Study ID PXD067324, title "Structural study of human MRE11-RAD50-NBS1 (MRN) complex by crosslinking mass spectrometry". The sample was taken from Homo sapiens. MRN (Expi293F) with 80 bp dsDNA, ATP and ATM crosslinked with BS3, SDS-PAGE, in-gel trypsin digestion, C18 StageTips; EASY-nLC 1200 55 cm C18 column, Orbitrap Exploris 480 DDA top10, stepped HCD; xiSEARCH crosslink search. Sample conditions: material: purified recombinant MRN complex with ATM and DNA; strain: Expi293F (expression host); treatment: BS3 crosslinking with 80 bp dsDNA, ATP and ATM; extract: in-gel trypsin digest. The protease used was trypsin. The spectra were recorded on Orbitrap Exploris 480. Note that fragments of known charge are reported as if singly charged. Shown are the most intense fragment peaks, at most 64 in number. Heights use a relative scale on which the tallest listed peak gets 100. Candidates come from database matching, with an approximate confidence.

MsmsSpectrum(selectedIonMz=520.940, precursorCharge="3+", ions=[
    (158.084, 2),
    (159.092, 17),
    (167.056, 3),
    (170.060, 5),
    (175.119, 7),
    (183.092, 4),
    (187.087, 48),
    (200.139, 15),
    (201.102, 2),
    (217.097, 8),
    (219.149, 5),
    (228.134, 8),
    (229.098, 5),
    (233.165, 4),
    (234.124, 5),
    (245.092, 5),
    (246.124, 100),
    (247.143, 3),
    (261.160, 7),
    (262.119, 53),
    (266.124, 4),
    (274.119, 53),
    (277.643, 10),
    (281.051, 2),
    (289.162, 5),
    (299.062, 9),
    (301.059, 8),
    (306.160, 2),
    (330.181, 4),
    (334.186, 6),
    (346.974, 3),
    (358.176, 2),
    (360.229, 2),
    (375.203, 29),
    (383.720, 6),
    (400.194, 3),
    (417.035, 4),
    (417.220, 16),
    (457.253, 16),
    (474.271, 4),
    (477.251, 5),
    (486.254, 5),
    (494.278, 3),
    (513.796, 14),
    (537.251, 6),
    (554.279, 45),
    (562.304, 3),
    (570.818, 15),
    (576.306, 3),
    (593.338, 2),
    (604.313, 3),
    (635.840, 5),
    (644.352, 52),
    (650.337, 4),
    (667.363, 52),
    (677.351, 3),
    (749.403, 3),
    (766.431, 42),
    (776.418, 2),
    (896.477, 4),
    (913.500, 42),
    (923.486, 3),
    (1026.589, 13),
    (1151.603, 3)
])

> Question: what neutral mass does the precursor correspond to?
M = (m/z − 1.00728) × 3 = 1559.798 Da.

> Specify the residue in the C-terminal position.
Arginine, written R.

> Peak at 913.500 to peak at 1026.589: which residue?
Between the peaks lies a gap of 113.089, matching leucine or isoleucine (L/I), for which the residue mass is 113.084.

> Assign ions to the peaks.
175.119: y1 +R, 289.162: y2 +N, 417.220: y3 +Q, 554.279: y4 +H, 277.643: y4^2, 667.363: y5 +I, 334.186: y5^2, 766.431: y6 +V, 383.720: y6^2, 913.500: y7 +F, 457.253: y7^2, 1026.589: y8 +L, 513.796: y8^2, 570.818: y9^2 +N, 644.352: y10^2 +F, 274.119: b2 +SW, 400.194: y3-NH3, 537.251: y4-NH3, 650.337: y5-NH3, 749.403: y6-NH3, 375.203: y6-NH3^2, 896.477: y7-NH3, 562.304: y9-NH3^2, 635.840: y10-NH3^2, 246.124: a2, 200.139: internal-NL-CO, 219.149: internal-FV-CO, 228.134: internal-NL, 233.165: internal-LF-CO, 234.124: internal-FN-CO, 247.143: internal-FV, 261.160: internal-LF, 262.119: internal-FN, 266.124: internal-HQ, 360.229: internal-LFV, 474.271: internal-NLFV, 159.092: imm(W)

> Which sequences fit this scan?
SWFNLFVIHQNR - almost certain

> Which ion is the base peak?
m/z 246.124 is due to a2, that is, the first 2 residues (SW), charge 1+, minus CO.

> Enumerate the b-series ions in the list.
b2.

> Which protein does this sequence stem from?
Double-strand break repair protein MRE11 (MRE11, P49959), residues 209 to 220.

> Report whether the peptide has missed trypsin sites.
Missed sites: 0.